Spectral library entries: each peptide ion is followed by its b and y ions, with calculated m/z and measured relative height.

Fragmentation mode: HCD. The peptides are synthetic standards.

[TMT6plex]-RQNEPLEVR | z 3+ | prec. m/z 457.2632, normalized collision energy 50
175.119=100[y1]  193.639=7[b1^2]
257.669=4[b2^2]  274.187=31[y2]
314.690=14[b3^2]  379.211=17[b4^2]
386.271=22[b1]  403.230=11[y3]
427.738=22[b5^2]  514.330=4[b2]
516.314=16[y4]  613.367=18[y5]
628.373=5[b3]  742.409=2[y6]
757.415=5[b4]  854.468=1[b5]
856.452=1[y7]

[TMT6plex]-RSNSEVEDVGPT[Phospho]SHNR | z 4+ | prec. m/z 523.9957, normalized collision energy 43
175.119=8[y1]  213.614=5[y3^2]
257.130=3[y4^2]  289.162=6[y2]
294.177=1[b3^2]  337.693=1[b4^2]
386.271=1[b1]  402.214=28[b5^2]
426.221=7[y3]  451.748=16[b6^2]
513.253=13[y4]  516.270=21[b7^2]
573.783=100[b8^2]  623.317=2[b9^2]
651.828=6[b10^2]  803.421=6[b5]
902.489=2[b6]  1031.532=1[b7]
1146.559=4[b8]

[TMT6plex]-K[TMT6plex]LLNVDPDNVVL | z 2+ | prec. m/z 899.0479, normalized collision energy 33
231.170=3[y2]  571.371=100[b6^2]
587.428=3[b1]  619.897=3[b7^2]
656.361=3[y6]  677.411=30[b8^2]
700.512=2[b2]  734.432=83[b9^2]
783.966=61[b10^2]  813.596=3[b3]
833.501=17[b11^2]  927.639=3[b4]
1026.708=3[b5]  1141.734=14[b6]

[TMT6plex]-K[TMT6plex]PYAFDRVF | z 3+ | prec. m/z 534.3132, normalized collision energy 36
166.086=14[y1]  265.155=4[y2]
294.218=50[b1^2]  342.744=3[b2^2]
421.256=44[y3]  424.276=18[b3^2]
459.794=36[b4^2]  507.756=4[y8^2]
533.328=25[b5^2]  536.283=6[y4]
587.428=20[b1]  590.842=81[b6^2]
683.351=13[y5]  754.388=21[y6]
847.544=1[b3]  917.452=16[y7]
1014.504=100[y8]  1180.677=1[b6]

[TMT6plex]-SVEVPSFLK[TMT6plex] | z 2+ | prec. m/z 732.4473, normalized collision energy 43
317.202=52[b1]  376.276=29[y1]
416.271=35[b2]  489.360=13[y2]
545.313=100[b3]  636.428=7[y3]
644.382=19[b4]  723.460=6[y4]
741.434=1[b5]  820.513=21[y5]
828.466=3[b6]  919.581=2[y6]

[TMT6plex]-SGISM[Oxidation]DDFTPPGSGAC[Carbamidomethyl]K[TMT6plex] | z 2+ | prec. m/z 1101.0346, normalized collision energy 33
317.202=7[b1]  374.224=7[b2]
376.276=12[y1]  487.308=17[b3]
501.766=7[y8^2]  536.306=11[y2]
574.340=9[b4]  607.344=4[y3]
664.365=10[y4]  721.375=2[b5]
751.397=6[y5]  808.418=8[y6]
836.402=9[b6]  905.471=20[y7]
951.429=12[b7]  1002.524=100[y8]
1098.497=7[b8]  1103.572=10[y9]
1199.545=17[b9]  1250.640=14[y10]
1365.667=7[y11]

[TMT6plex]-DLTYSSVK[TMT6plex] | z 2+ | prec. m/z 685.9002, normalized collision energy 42
345.197=100[b1]  376.276=46[y1]
458.281=31[b2]  475.344=11[y2]
559.329=35[b3]  562.376=16[y3]
649.408=18[y4]  722.392=12[b4]
809.424=12[b5]  812.472=10[y5]
896.456=8[b6]  913.519=7[y6]
995.525=2[b7]  1026.603=3[y7]

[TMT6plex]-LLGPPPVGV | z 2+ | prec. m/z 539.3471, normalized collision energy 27
118.086=3[y1]  175.108=34[y2]
343.254=6[b1]  371.229=9[y4]
456.338=9[b2]  468.282=17[y5]
513.360=100[b3]  565.334=6[y6]
610.413=34[b4]  903.586=26[b7]
960.608=9[b8]

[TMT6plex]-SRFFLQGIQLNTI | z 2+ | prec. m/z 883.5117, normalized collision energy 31
132.102=1[y1]  233.150=14[y2]
347.193=4[y3]  460.277=2[y4]
473.303=3[b2]  504.795=5[b6^2]
533.306=7[b7^2]  588.335=4[y5]
589.848=19[b8^2]  620.372=2[b3]
653.877=100[b9^2]  701.419=1[y6]
710.419=57[b10^2]  758.441=3[y7]
767.440=100[b4]  817.964=49[b12^2]
880.524=9[b5]  1008.583=11[b6]
1065.604=4[b7]  1178.688=15[b8]
1306.747=12[b9]  1419.831=6[b10]
1533.874=2[b11]

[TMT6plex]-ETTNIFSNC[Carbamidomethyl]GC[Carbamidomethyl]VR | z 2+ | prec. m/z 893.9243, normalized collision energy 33
175.119=64[y1]  359.213=100[b1]
460.260=40[b2]  491.239=18[y4]
561.308=27[b3]  651.270=11[y5]
675.351=95[b4]  765.313=19[y6]
788.435=83[b5]  852.345=32[y7]
935.504=47[b6]  999.414=78[y8]
1022.536=18[b7]  1112.498=28[y9]
1136.578=20[b8]  1226.541=32[y10]
1327.588=35[y11]  1428.636=72[y12]